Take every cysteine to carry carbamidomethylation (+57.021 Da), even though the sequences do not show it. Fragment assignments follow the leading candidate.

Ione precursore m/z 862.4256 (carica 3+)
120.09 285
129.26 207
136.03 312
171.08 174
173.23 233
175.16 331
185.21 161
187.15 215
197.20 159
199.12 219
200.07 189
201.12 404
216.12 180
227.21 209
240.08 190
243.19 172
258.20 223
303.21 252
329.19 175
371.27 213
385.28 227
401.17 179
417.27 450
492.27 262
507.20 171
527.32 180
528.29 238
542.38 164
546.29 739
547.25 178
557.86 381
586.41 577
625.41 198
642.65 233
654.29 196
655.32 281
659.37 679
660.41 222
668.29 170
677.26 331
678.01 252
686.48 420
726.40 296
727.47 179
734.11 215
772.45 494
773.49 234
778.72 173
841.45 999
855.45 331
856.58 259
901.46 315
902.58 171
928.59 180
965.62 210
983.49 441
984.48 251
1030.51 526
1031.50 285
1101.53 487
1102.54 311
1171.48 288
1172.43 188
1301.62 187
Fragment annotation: 175.16 (y1 +R), 303.21 (y3 +GA), 417.27 (y4 +N), 546.29 (y5 +E), 659.37 (y6 +L), 772.45 (y7 +L), 901.46 (y8 +E), 1030.51 (y9 +E), 1101.53 (y10 +A), 1301.62 (y12 +SL), 527.32 (b5), 655.32 (b6 +Q), 726.40 (b7 +A), 855.45 (b8 +E), 983.49 (b9 +Q), 492.27 (b9^2), 557.86 (b10^2 +M), 1171.48 (b11 +G), 586.41 (b11^2), 686.48 (b13^2 +IS), 778.72 (b15^2 +LA), 528.29 (y5-H2O), 197.20 (b2-NH3), 734.11 (b14-H2O^2), 547.25 (y5 iso1), 660.41 (y6 iso1), 727.47 (b7 iso1), 773.49 (y7 iso1), 902.58 (y8 iso1), 984.48 (b9 iso1), 1031.50 (y9 iso1), 1102.54 (y10 iso1), 1172.43 (b11 iso1)
Putative IDs: {"RGSPEQAEQMGISLAEELLENGAR": 0.99}
Molecular formula: C106H177N33O40S | Calculated monoisotopic mass: 2584.2551 Da | Precursor neutral mass: 2584.255 Da | Order taken from the database: R1-E5, G22-A23

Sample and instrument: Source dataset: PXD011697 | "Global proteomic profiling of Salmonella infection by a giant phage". The origin of the sample is Salmonella phage SPN3US. The sample: material: cells; medium: M9CA medium with glucose. Enzyme used for proteolysis: trypsin. Measurements were performed with Orbitrap Fusion Lumos as the instrument. Expect fragment mass errors of up to 0.5 m/z.